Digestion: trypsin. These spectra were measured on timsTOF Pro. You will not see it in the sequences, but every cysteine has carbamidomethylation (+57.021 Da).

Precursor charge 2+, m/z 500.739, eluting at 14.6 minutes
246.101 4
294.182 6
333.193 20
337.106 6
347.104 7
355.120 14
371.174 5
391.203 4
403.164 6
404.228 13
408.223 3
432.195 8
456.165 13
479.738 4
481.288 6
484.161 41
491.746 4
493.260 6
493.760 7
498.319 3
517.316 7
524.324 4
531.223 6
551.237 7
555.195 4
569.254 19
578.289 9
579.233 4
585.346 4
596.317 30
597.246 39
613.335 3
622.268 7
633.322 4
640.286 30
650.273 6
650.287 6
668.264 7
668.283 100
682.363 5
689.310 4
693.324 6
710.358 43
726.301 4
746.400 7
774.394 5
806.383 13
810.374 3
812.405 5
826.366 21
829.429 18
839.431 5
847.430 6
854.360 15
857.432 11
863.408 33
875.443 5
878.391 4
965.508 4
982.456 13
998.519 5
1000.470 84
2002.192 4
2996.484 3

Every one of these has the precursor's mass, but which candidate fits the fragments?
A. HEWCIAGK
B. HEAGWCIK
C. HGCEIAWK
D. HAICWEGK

Option: C; peptide: HGCEIAWK. Looking at matched b and y ions, we get 3 for A, 2 for B, 10 for C and 2 for D.

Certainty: high
Peak identities: [(333.193, "y2"), (337.106, "b3-H2O"), (347.104, "internal-GCE"), (355.120, "b3"), (403.164, "internal-CEI"), (404.228, "y3"), (456.165, "a4"), (484.161, "b4"), (517.316, "y4"), (569.254, "a5"), (579.233, "b5-H2O"), (597.246, "b5"), (640.286, "a6"), (650.273, "b6-H2O"), (668.283, "b6"), (806.383, "y6"), (826.366, "a7"), (854.360, "b7"), (863.408, "y7"), (1000.470, "p")]